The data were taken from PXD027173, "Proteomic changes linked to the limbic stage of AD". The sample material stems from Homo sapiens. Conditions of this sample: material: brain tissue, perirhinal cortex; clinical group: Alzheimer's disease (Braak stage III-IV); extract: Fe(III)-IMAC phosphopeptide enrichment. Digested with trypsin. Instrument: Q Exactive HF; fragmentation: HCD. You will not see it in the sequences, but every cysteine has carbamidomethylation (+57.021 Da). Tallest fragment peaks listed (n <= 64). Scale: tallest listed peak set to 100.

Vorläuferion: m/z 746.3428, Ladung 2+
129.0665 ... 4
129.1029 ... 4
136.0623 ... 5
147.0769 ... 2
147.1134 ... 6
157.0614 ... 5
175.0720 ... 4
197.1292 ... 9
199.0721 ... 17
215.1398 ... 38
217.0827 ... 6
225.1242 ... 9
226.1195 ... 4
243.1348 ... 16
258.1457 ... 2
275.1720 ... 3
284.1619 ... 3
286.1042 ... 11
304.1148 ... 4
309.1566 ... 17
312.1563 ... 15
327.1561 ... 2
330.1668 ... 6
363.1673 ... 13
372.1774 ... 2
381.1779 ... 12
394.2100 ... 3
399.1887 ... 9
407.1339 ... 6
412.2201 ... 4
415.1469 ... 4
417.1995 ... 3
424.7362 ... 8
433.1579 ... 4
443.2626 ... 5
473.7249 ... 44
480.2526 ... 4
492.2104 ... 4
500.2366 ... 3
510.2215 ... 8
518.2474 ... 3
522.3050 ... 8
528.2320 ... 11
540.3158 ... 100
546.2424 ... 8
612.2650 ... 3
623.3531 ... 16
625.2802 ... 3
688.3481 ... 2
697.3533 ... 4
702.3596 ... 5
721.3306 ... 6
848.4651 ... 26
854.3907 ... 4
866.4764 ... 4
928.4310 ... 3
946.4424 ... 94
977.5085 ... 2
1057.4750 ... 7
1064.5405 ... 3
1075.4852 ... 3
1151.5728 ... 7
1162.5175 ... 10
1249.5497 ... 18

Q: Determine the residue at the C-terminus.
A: That is lysine (K).

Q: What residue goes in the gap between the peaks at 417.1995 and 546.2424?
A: The two peaks differ by 129.0429; this matches glutamate (E), residue mass 129.0426.

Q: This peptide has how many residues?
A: 13 residues long.

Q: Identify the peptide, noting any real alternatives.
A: ELSSEPQT[Phospho]PPAQK
Certainty: secure, 99%

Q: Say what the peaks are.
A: 129.10 y1-H2O, 147.08 internal-SS-CO, 147.11 y1, 157.06 internal-SS-H2O, 175.07 internal-SS, 199.07 internal-SE-H2O, 215.14 a2, 217.08 internal-SE, 225.12 b2-H2O, 226.12 internal-PQ, 243.13 b2, 258.15 y2-NH3, 275.17 y2, 286.10 internal-SSE-H2O, 304.11 internal-SSE, 312.16 b3-H2O, 330.17 b3, 394.21 internal-PPAQ, 399.19 b4-H2O, 407.13 internal-PQT[Phospho], 417.20 b4, 424.74 y8-H3PO4++, 443.26 y4, 473.72 y8++, 518.25 a5, 528.23 b5-H2O, 540.32 y5, 546.24 b5, 623.35 y6-H3PO4, 625.28 y11++, 697.35 precursor-H3PO4++, 721.33 y6, 848.47 y8-H3PO4, 854.39 b8-H3PO4, 928.43 y8-H2O, 946.44 y8, 977.51 y9-H3PO4, 1057.48 y9-H2O, 1064.54 y10-H3PO4, 1075.49 y9, 1151.57 y11-H3PO4, 1162.52 y10, 1249.55 y11

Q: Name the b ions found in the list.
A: b2, b3, b4 and b5.

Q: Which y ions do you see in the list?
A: y1, y2, y4, y5, y6, y8, y9, y10 and y11.

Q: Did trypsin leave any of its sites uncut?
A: Missed cleavages: none.